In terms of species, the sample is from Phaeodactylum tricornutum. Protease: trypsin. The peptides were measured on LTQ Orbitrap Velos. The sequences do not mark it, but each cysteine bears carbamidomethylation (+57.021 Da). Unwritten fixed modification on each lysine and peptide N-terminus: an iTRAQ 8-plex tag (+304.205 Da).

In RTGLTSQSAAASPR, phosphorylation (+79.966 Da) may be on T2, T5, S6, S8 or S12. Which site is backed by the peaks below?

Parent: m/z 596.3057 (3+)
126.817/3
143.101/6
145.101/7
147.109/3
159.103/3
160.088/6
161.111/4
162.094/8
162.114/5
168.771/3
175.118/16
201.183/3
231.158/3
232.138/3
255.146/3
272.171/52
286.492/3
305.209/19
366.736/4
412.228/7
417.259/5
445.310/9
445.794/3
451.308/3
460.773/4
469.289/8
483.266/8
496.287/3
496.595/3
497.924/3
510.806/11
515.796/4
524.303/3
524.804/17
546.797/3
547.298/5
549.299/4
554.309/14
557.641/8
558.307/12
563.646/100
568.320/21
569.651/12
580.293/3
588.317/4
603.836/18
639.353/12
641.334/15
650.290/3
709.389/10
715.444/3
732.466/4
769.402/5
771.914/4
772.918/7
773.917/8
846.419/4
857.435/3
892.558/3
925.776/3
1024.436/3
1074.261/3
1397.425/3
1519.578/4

The fragment evidence, b8(2+) at 568.320, b9(2+) at 603.836 and b10(2+) at 639.353, agrees with S12 but not with S8. Ion evidence (b7(2+) at 524.804, b8(2+) at 568.320 and b9(2+) at 603.836) fits S12, not S6. b7(2+) at 524.804, b8(2+) at 568.320 and b9(2+) at 603.836 will fit S12 but will not fit T5. The site is S12, and the peptide is written RTGLTSQSAAAS[Phospho]PR.

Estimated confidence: 99%
Interpreted peaks: 175.118 [y1] | 272.171 [y2] | 231.158 [b1(2+)] | 732.466 [b4] | 366.736 [b4(2+)] | 417.259 [b5(2+)] | 460.773 [b6(2+)] | 524.804 [b7(2+)] | 568.320 [b8(2+)] | 603.836 [b9(2+)] | 639.353 [b10(2+)] | 255.146 [y2-17] | 412.228 [y4-98] | 483.266 [y5-98] | 554.309 [y6-98] | 641.334 [y7-98] | 769.402 [y8-98] | 715.444 [b4-17] | 515.796 [b7-18(2+)] | 709.389 [b12-98(2+)] | 563.646 [p-98(3+)] | 305.209 [cleaved tag]